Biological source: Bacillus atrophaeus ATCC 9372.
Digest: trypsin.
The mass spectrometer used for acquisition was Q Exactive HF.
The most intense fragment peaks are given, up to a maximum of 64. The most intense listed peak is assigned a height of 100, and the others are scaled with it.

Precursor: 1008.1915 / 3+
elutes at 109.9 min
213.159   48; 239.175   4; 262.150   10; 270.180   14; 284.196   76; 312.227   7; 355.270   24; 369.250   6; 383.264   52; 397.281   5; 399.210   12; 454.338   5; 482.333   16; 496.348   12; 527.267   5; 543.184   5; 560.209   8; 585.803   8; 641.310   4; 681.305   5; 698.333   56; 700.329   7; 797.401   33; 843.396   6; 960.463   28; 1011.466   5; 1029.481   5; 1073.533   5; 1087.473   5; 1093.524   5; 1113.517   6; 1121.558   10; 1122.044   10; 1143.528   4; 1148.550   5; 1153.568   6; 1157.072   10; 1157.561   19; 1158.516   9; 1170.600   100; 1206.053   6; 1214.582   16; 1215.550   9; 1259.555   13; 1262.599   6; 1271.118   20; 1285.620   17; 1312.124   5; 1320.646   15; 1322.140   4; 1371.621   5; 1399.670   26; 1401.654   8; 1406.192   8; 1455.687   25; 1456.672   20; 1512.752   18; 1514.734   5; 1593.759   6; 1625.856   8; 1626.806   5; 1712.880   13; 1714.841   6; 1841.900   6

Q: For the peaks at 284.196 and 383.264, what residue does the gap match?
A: The gap comes to 99.068. The residue that fits is valine (V), residue mass 99.068.

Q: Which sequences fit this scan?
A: VLAVVLDAGTNQESLLNDPLYVGNQHSR 99%

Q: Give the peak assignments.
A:
- b2, 213.159
- y2, 262.150
- internal AVV, 270.180
- b3, 284.196
- internal VVL, 312.227
- a4, 355.270
- b4, 383.264
- y3, 399.210
- a5, 454.338
- b5, 482.333
- y4, 527.267
- y10++, 585.803
- y5, 641.310
- y6-NH3, 681.305
- y6, 698.333
- y7, 797.401
- y8, 960.463
- y21-NH3++, 1148.550
- y10-NH3, 1153.568
- y21++, 1157.072
- y10, 1170.600
- y22-NH3++, 1206.053
- y22++, 1214.582
- y23-NH3++, 1262.599
- y23++, 1271.118
- y11, 1285.620
- y24++, 1320.646
- y12, 1399.670
- y13, 1512.752
- y15, 1712.880
- y16, 1841.900
Likely co-fragmented peptide: WSNGDPVTAEDFEYAWK/2 at m/z 1007.94, with b5 560.209, y6 843.396, y8 1087.473, y10 1259.555